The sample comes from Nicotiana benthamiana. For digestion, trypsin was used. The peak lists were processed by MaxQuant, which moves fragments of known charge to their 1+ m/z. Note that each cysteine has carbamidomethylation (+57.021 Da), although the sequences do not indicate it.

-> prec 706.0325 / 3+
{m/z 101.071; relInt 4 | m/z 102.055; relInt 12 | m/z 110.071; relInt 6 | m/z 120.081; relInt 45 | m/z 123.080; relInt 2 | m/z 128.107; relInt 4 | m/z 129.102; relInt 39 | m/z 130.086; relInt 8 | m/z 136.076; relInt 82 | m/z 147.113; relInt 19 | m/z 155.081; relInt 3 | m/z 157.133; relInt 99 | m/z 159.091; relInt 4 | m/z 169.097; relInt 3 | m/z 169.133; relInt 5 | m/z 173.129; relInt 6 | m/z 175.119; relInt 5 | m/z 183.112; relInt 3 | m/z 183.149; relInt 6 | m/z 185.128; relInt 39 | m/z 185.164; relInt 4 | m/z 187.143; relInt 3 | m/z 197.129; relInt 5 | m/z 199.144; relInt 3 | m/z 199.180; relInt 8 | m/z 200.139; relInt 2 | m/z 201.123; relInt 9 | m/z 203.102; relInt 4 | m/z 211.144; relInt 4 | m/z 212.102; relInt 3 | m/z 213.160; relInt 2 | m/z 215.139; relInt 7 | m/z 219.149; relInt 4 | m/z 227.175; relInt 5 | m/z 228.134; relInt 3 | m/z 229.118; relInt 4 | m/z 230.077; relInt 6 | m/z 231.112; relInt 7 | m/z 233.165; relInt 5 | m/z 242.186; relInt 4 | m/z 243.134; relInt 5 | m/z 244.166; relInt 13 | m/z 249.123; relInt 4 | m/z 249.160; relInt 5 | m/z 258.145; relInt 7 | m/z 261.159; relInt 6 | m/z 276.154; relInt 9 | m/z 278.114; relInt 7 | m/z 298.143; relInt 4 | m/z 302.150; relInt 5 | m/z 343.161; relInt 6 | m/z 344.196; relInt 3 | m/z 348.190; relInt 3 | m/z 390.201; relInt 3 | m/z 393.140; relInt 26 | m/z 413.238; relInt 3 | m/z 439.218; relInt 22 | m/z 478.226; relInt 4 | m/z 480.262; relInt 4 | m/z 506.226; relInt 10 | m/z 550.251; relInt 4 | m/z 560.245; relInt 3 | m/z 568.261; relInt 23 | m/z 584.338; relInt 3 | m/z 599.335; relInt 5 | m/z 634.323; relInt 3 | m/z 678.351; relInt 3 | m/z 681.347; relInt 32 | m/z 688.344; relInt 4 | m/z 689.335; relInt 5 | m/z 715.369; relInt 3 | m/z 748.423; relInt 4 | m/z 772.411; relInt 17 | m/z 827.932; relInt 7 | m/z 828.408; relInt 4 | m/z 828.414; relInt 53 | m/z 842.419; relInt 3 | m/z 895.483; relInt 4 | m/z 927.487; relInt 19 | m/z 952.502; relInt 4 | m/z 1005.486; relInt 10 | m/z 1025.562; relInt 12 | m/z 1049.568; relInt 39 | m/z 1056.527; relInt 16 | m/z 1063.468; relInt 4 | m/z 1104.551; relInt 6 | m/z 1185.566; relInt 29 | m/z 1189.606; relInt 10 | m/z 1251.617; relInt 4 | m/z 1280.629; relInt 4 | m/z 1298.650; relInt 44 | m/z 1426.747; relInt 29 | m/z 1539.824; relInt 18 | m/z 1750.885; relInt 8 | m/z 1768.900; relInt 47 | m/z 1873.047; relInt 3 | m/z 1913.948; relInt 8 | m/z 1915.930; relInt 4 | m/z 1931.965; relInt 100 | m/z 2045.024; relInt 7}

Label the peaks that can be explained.
ion	m/z
y1 +K	147.11
y2 +E	276.15
y3 +Y	439.22
y4 +E	568.26
y5 +L	681.35
y6 +F	828.41
y7 +V	927.49
y8 +E	1056.53
y9 +E	1185.57
y10 +L	1298.65
y11 +K	1426.75
y12 +L	1539.82
y13^2+ +D	827.93
y14 +N	1768.90
y15 +Y	1931.97
b2 +AL	185.13
b3 +Y	348.19
b10	1189.61
y1-H2O	129.10
y1-NH3	130.09
y2-H2O	258.15
y4-H2O	550.25
y10-H2O	1280.63
y14-H2O	1750.89
y15-H2O	1913.95
a2	157.13
int DL-CO	201.12
int LE-CO	215.14
int DL	229.12
int ND	230.08
int FL-CO	233.17
int LK	242.19
int LE	243.13
int FL	261.16
int YN	278.11
int NDL	343.16
int FLE	390.20
int YND	393.14
int LYND	506.23
E immonium	102.06
F immonium	120.08
Y immonium	136.08

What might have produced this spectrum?
ALYNDLKLEEVFLEYEK (prob. 99%)

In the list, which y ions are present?
y1, y2, y3, y4, y5, y6, y7, y8, y9, y10, y11, y12, y13, y14 and y15.